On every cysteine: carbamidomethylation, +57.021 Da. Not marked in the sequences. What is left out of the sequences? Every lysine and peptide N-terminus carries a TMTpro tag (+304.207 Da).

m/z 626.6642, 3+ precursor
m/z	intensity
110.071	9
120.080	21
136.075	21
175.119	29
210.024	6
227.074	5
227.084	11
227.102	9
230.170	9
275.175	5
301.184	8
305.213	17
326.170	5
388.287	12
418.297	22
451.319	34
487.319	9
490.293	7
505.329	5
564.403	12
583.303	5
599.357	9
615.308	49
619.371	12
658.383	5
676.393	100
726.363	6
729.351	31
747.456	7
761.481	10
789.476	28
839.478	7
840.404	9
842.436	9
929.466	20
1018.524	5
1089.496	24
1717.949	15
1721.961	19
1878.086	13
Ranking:
* LSNGLCSLNPEVDR [99%]
PTMs: only the fixed ones | Calculated monoisotopic mass: 1876.9638 Da | Observed mass: 1876.971 Da | Residues whose order the peaks leave open: P10-D13
Matched peaks:
- y1, 175.119
- y5, 615.308
- y6, 729.351
- y7, 842.436
- y8, 929.466
- y9, 1089.496
- b1, 418.297
- b2, 505.329
- b3, 619.371
- b4, 676.393
- b5, 789.476
- b2-18, 487.319
- b4-18, 658.383
- b7-18, 1018.524
- a5, 761.481
- PE internal, 227.102
- PEV internal, 326.170
- tag ion, 305.213

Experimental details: Proteolysis: trypsin. MS/MS acquired on Orbitrap Exploris 480. Fragment peaks have been charge-reduced to 1+ wherever their charge could be determined.